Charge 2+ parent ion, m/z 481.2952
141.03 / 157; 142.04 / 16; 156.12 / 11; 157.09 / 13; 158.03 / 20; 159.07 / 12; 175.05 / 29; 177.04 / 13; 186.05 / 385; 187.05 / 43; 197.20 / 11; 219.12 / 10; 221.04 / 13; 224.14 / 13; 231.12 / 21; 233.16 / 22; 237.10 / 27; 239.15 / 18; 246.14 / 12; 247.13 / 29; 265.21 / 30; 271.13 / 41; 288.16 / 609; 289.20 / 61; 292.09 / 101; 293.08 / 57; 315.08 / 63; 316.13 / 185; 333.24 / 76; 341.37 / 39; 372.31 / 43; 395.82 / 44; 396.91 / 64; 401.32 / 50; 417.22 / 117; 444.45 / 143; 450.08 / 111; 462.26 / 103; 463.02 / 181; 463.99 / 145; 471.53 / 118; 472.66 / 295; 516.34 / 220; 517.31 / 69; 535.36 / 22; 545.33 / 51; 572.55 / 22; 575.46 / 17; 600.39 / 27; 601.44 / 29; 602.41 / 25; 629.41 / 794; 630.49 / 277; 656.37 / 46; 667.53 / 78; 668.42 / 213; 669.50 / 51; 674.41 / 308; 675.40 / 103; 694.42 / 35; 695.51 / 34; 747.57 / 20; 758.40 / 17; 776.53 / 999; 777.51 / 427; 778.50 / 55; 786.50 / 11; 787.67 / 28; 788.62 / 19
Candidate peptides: {"(cam)-KFLVELR": "65%", "K(cam)FLVELR": "25%"}
What each peak is (best match): 776.53 -> y6; 629.41 -> y5; 288.16 -> y2; 777.51 -> y6 isotope; 186.05 -> b1; 674.41 -> b5; 630.49 -> y5 isotope; 516.34 -> y4; 316.13 -> b2-17; 417.22 -> y3; 675.40 -> b5 isotope; 333.24 -> b2; 517.31 -> y4 isotope; 545.33 -> b4; 656.37 -> b5-18; 271.13 -> y2-17; 175.05 -> y1

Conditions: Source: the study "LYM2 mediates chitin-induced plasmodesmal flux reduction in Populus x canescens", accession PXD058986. Species of origin: Populus tremula x Populus alba. The study asks whether poplar LYM2 paralogs and PcLYM2-2 splice variants are made as proteins and bind chitin. Leaf protein extracts of soil-grown grey poplar were enriched on chitin magnetic beads, and the pull-downs were separated by SDS-PAGE, digested in-gel and analysed by LC-MS/MS; there is no control group. Proteolysis: trypsin. Which instrument? LTQ Orbitrap Velos. Fragment tolerance: 0.5 m/z.